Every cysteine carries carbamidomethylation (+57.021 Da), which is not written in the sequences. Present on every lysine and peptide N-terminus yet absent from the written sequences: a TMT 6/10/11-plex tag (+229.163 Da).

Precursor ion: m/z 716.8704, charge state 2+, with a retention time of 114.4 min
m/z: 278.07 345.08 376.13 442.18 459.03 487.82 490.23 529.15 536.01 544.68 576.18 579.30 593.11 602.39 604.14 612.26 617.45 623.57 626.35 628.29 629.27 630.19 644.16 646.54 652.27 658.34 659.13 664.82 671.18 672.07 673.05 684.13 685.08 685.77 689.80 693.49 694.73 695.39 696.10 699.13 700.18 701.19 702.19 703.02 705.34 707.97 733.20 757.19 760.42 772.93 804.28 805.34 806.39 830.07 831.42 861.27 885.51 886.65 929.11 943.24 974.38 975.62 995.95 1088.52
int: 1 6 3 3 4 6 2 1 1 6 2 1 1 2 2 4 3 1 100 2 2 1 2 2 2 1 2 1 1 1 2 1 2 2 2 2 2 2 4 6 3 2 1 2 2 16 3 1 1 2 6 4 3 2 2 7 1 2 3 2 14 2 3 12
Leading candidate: FINEAGLNYY, probability 99%
Formula: C65[13C]4H98N13[15N]O19 | Cleavages seen: 7 of 9 | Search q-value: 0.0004 | Protein match: Lactase/phlorizin hydrolase (Lct, F8VPT3) | Species: Mus musculus | Measured neutral mass: 1431.726 Da
Peak labels:
345.08  y2
459.03  y3
490.23  b2
604.14  b3
707.97  precursor-H2O^2+
733.20  b4
804.28  b5
805.34  b5 isotope
861.27  b6
974.38  b7
1088.52  b8

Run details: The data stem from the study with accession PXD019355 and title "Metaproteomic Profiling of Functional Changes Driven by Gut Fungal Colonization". Material from Mus musculus was analysed. enzyme=trypsin. These are CID spectra acquired on Orbitrap Fusion Lumos. The fragment scans are low resolution (about ±0.5 m/z).